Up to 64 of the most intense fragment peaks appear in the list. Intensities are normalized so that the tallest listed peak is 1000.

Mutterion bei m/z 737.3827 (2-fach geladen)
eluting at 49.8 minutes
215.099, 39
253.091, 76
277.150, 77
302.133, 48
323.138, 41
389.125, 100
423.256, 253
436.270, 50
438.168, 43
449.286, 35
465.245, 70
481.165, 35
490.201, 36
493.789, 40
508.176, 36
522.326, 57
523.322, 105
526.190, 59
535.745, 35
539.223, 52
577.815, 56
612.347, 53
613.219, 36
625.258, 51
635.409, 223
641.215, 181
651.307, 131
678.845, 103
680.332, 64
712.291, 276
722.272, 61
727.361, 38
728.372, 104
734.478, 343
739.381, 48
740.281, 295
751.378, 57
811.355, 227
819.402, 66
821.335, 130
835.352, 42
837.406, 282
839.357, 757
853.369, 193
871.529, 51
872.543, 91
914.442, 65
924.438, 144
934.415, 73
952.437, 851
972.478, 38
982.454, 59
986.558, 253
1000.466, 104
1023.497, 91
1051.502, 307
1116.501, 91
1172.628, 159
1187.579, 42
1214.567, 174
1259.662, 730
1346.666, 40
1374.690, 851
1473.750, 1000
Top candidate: VDSGEDHVLVYLK [confident, 99%]
Precursor error: -0.2 ppm
Explained intensity: 77%
Source protein: Alpha-2-macroglobulin-like (LOC113048781, A0A6P6K2K7)
Residues: 1394-1406
Order not fixed by the main ion series: G4-E5, L12-K13
Labelled peaks: 423.256 is y3; 522.326 is y4; 635.409 is y5; 734.478 is y6; 871.529 is y7; 436.270 is y7++; 986.558 is y8; 493.789 is y8++; 1172.628 is y10; 1259.662 is y11; 1374.690 is y12; 215.099 is b2; 302.133 is b3; 740.281 is b7; 839.357 is b8; 952.437 is b9; 1051.502 is b10; 1214.567 is b11; 577.815 is y10-H2O++; 678.845 is y12-H2O++; 722.272 is b7-H2O; 821.335 is b8-H2O; 934.415 is b9-H2O; 712.291 is a7; 811.355 is a8; 924.438 is a9; 728.372 is precursor-H2O++; 1473.750 is precursor; 253.091 is internal DH; 389.125 is internal DSGE; 449.286 is internal HVLV; 465.245 is internal DHVL

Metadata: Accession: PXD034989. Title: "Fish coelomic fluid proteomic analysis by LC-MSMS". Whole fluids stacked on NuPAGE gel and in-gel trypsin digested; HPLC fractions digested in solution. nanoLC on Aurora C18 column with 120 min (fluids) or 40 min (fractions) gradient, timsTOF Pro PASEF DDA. Protease used: trypsin. Acquired on timsTOF Pro.